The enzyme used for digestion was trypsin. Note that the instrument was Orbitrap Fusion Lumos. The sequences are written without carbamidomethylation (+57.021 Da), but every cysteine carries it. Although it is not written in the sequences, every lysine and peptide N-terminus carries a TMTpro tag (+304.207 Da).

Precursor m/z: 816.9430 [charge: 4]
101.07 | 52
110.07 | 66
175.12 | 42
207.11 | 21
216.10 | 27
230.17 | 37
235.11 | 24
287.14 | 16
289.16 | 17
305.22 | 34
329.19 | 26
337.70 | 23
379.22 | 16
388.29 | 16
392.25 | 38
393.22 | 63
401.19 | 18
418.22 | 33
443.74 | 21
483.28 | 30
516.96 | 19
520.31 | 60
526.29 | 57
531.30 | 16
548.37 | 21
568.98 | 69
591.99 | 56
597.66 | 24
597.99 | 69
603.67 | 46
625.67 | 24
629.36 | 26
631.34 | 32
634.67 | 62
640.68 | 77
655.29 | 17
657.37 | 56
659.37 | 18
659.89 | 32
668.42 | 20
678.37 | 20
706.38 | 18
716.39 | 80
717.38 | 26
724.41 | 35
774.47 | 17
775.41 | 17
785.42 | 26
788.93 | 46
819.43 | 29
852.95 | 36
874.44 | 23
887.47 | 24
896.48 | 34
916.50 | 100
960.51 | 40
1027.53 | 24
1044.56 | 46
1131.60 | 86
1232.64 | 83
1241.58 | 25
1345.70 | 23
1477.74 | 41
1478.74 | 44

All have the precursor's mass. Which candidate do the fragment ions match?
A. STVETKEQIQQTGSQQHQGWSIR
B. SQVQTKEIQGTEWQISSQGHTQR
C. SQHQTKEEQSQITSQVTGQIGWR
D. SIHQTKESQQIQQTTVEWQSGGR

It's C: SQHQTKEEQSQITSQVTGQIGWR. Matches among the b and y ions: 2 for A, 3 for B, 29 for C and 3 for D.

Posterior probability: 0.99
Fragment ions:
916.50 → y8
1131.60 → y10
1232.64 → y11
716.39 → y6
640.68 → b11+++
597.99 → b10+++
568.98 → b9+++
110.07 → imm(H)
393.22 → b4++
520.31 → b2
526.29 → b8+++
657.37 → b3
101.07 → imm(Q)
788.93 → b8++
1044.56 → y9
175.12 → y1
960.51 → b11++
392.25 → b1
852.95 → b9++
724.41 → b7++
305.22 → cleaved tag
896.48 → b10++
418.22 → y3
659.89 → b6++
483.28 → b7+++
216.10 → int. QS
329.19 → b3++
785.42 → b4
629.36 → a3
1027.53 → y9-NH3
887.47 → b10-H2O++
1345.70 → y12
443.74 → b5++
678.37 → b12+++
401.19 → y3-NH3
659.37 → y5
531.30 → y4
287.14 → int. TGQ